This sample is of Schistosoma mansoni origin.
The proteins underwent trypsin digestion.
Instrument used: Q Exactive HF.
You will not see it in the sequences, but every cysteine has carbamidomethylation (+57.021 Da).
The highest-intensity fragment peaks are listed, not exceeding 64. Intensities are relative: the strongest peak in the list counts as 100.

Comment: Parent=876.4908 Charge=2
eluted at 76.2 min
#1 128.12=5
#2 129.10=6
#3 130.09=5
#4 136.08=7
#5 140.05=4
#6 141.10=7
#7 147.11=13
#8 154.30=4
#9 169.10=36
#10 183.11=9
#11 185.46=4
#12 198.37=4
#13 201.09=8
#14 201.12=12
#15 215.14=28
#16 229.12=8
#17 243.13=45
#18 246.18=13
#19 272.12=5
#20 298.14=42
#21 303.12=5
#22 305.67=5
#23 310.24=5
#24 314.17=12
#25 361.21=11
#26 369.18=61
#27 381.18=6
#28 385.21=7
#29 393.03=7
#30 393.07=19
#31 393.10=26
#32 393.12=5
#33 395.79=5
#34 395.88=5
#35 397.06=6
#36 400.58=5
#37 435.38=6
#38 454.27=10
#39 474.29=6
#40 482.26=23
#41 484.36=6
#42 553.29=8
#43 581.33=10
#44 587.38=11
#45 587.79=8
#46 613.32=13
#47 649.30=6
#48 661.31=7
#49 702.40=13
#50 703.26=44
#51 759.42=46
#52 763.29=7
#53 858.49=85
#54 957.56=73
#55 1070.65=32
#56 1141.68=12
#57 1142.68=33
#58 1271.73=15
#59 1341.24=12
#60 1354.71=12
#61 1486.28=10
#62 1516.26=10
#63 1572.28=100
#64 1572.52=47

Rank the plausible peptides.
* IEAPAEALVVGDLIDVK | 0.99

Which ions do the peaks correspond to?
147.11: y1 +K; 246.18: y2 +V; 361.21: y3 +D; 474.29: y4 +I; 587.38: y5 +L; 702.40: y6 +D; 759.42: y7 +G; 858.49: y8 +V; 957.56: y9 +V; 1070.65: y10 +L; 1141.68: y11 +A; 243.13: b2 +IE; 314.17: b3 +A; 482.26: b5 +PA; 129.10: y1-H2O; 130.09: y1-NH3; 215.14: a2; 454.27: a5; 272.12: internal AEA; 298.14: internal EAP; 369.18: internal EAPA; 385.21: internal AEAL; 581.33: internal PAEALV

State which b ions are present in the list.
b2, b3 and b5.

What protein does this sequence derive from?
Sodium/potassium-transporting ATPase subunit alpha (A0A3Q0KLP2), residues 174 to 190; number of other genes with the same peptide: 1.

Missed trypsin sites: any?
None present.

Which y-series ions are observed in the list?
y1, y2, y3, y4, y5, y6, y7, y8, y9, y10 and y11.